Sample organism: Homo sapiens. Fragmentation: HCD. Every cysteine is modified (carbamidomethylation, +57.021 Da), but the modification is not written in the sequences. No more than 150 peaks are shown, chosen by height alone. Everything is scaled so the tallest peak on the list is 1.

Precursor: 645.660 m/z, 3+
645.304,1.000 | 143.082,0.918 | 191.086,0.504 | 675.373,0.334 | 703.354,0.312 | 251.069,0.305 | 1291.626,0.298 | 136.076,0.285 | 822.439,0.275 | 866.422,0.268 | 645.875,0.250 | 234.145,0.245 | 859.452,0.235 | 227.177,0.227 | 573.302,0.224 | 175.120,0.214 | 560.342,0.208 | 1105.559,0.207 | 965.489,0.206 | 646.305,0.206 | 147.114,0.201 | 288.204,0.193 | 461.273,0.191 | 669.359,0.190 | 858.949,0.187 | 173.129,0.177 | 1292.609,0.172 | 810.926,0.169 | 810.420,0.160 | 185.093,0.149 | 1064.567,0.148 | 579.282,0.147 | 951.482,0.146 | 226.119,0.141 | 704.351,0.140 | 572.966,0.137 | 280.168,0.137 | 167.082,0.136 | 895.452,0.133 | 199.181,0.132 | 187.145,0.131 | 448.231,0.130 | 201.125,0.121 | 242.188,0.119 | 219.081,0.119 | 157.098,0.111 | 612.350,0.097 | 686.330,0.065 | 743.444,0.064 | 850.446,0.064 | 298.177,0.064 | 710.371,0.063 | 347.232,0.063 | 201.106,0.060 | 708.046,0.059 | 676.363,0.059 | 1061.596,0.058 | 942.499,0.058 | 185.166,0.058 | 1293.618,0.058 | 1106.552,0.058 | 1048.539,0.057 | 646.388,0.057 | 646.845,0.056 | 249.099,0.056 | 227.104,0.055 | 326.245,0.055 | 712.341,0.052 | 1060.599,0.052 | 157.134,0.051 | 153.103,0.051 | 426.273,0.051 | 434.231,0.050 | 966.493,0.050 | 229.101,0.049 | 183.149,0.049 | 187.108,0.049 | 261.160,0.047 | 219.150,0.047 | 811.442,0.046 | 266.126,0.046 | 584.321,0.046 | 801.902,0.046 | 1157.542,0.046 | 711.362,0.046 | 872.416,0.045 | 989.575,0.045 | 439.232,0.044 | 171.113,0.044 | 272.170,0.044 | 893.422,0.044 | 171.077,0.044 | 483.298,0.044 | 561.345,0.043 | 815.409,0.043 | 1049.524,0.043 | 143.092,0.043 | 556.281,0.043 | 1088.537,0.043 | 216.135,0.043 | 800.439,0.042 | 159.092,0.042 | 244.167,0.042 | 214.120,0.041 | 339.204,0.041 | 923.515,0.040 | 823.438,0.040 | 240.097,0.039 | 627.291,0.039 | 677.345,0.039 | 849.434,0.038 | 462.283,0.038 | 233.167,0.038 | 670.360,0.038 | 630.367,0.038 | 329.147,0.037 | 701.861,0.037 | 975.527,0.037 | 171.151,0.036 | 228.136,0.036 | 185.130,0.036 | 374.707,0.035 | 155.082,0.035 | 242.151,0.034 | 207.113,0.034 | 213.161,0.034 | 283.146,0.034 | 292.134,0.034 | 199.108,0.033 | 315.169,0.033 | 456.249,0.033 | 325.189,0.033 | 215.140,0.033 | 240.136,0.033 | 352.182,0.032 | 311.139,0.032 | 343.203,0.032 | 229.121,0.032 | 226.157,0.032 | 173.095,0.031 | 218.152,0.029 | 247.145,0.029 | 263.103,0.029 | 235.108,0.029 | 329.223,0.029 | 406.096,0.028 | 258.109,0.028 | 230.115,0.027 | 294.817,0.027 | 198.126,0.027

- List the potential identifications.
  SMPSLKGEGPEFDVNLSK, probability 99%

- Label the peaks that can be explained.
  191.086 a2, 675.373 y6, 1291.626 y12, 822.439 y7, 234.145 y2, 859.452 y16²⁺ iso1, 573.302 y16³⁺ iso1, 560.342 y5, 1105.559 y10, 147.114 y1, 461.273 y4, 858.949 y16²⁺, 810.926 y15²⁺ iso1, 810.420 y15²⁺, 951.482 y8, 572.966 y16³⁺, 280.168 PSL-H2O internal, 219.081 b2, 850.446 y16-NH3²⁺, 298.177 PSL internal, 710.371 y13²⁺, 347.232 y3, 1048.539 y9, 426.273 PSLK internal, 801.902 y15-NH3²⁺, 483.298 PSLKG internal, 561.345 y5 iso1, 1088.537 y10-NH3, 216.135 y2-H2O, 823.438 y7 iso1, 329.147 DVN internal, 315.169 KGE internal, 329.223 y3-H2O